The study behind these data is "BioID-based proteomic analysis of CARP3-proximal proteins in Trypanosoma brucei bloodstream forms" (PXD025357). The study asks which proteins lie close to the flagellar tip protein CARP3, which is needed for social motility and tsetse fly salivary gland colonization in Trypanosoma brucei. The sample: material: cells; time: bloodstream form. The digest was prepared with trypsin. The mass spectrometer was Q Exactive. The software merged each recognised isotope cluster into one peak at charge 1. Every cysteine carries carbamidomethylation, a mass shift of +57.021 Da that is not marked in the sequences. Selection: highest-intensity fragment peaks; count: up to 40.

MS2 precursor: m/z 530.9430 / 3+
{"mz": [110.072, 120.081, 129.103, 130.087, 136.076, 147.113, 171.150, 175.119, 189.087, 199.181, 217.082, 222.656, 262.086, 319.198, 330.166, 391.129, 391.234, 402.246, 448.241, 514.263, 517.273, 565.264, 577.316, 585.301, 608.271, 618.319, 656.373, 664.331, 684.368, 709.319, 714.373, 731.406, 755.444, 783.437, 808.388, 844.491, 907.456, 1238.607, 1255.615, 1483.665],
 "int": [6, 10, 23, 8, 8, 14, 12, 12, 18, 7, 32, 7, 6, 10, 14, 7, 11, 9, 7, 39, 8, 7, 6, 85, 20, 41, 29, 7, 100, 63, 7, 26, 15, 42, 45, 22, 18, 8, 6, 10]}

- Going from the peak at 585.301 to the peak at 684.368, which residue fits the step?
  With a residue mass of 99.068, valine (V) matches the gap of 99.067.

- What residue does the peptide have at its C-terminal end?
  The residue is lysine (K).

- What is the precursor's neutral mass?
  Neutral mass = 3 × (m/z − 1.00728) = 1589.807 Da.

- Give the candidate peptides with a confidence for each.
  RELDAVVVTCETAK
Probability correct: 0.99

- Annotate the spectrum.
  - 147.113: y1
- 319.198: y3
- 448.241: y4
- 608.271: y5
- 709.319: y6
- 808.388: y7
- 907.456: y8
- 514.263: b4
- 585.301: b5
- 684.368: b6
- 783.437: b7
- 129.103: y1-H2O
- 130.087: y1-NH3
- 656.373: a6
- 755.444: a7
- 262.086: int. TC
- 391.129: int. TCE

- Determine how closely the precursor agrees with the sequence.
  The m/z calculates to 530.9434, so the error is -0.7 ppm.

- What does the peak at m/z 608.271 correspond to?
  The ion y5 accounts for m/z 608.271: the last 5 residues (CETAK), charge 1+.

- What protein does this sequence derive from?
  Sodium stibogluconate resistance protein (Tb07.27E10.660, Q57ZF5), residues 247 to 260.

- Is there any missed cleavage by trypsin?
  1; cleavage was missed after R1.